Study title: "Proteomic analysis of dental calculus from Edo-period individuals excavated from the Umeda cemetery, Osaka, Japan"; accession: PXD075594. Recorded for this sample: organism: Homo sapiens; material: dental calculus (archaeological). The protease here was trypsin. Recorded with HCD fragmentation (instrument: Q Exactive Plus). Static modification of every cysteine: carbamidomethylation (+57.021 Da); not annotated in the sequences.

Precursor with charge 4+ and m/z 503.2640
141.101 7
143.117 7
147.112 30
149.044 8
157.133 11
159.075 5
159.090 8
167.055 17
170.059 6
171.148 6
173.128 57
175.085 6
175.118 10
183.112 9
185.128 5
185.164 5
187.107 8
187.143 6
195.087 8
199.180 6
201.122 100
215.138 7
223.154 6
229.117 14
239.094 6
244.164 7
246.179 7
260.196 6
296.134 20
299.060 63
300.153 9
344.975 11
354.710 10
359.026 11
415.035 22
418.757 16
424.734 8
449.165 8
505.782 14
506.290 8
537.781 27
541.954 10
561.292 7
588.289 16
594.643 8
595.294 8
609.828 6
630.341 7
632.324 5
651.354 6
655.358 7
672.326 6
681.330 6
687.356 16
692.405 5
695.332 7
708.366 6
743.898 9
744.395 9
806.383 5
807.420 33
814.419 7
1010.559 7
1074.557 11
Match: DLTGHIDALPEGREVM[Oxidation]LK - 0.90
Modifications: oxidation on M16; Chemical formula: C86H144N24O29S; Error: +0.9 ppm; Bonds covered: 8 of 17; Neutral mass: 2009.027 Da; Residues whose order the peaks leave open: D1-L2, T3-G4, D7-L9, P10-E11, G12-M16
Peak annotations: 201.122 (a2); 147.112 (y1); 537.781 (y9++); 296.134 (TGH internal); 687.356 (y12++); 505.782 (y9-CH4SO++); 229.117 (b2); 1074.557 (y9); 541.954 (y14+++); 300.153 (IDA internal); 744.395 (y13++ 13C); 743.898 (y13++); 424.734 (y7++); 594.643 (y16+++); 1010.559 (y9-CH4SO); 655.358 (y12-CH4SO++); 260.196 (y2)